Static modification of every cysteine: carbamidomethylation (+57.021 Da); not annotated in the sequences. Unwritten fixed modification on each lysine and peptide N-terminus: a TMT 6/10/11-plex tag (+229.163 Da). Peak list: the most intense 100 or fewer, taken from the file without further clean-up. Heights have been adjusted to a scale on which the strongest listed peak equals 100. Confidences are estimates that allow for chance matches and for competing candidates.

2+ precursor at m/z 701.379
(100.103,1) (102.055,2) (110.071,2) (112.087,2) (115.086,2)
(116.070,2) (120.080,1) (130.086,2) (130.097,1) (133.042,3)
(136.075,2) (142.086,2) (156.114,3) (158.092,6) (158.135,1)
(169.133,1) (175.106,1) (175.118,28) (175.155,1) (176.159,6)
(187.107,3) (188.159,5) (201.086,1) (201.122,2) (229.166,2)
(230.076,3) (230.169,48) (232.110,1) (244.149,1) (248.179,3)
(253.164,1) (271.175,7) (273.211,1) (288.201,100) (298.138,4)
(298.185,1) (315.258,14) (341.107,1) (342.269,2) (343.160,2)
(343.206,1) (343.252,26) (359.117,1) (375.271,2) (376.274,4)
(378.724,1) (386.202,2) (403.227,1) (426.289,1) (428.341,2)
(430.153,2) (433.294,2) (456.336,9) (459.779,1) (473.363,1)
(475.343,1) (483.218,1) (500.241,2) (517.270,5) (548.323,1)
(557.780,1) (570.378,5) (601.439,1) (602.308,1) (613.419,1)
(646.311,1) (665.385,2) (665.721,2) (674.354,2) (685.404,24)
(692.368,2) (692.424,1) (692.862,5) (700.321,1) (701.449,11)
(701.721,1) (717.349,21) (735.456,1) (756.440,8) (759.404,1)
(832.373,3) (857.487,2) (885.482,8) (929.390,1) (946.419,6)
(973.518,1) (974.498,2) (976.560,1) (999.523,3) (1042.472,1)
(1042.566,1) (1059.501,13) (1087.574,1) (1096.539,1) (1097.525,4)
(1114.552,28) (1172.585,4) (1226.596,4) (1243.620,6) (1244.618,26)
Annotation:
  175.118 y_1
  288.201 y_2
  403.227 y_3
  517.270 y_4
  646.311 y_5
  717.349 y_6
  832.373 y_7
  946.419 y_8
  1059.501 y_9
  343.252 b_1
  456.336 b_2
  570.378 b_3
  685.404 b_4
  756.440 b_5
  885.482 b_6
  999.523 b_7
  1114.552 b_8
  158.092 y_1-NH3
  271.175 y_2-NH3
  386.202 y_3-NH3
  500.241 y_4-NH3
  929.390 y_8-NH3
  1042.472 y_9-NH3
  1096.539 b_8-H2O
  1097.525 b_8-NH3
  315.258 a_1
  428.341 a_2
  857.487 a_6
  692.368 precursor-H2O++
  692.862 precursor-NH3++
  201.086 int AE
  230.076 int ND
  341.107 int END-H2O
  343.160 int IND
  359.117 int END
  430.153 int NDAE
  102.055 immonium E
  112.087 immonium R-NH3
  230.169 intact tag
Ranked matches:
1. IINDAENDLR (almost certain)
Modifications: only the fixed ones; Formula: C56[13C]4H101N16[15N]O21; Theoretical neutral mass: 1400.7462 Da; Cleavages seen: 9 of 9; Organism: Nematostella vectensis; Measured neutral mass: 1400.743 Da

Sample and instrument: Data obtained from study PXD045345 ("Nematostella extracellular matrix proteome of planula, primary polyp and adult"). In terms of species, the sample is from Nematostella vectensis. Conditions of this sample: material: decellularized mesoglea (extracellular matrix). Digestion of the proteins employed trypsin. MS instrument: Q Exactive.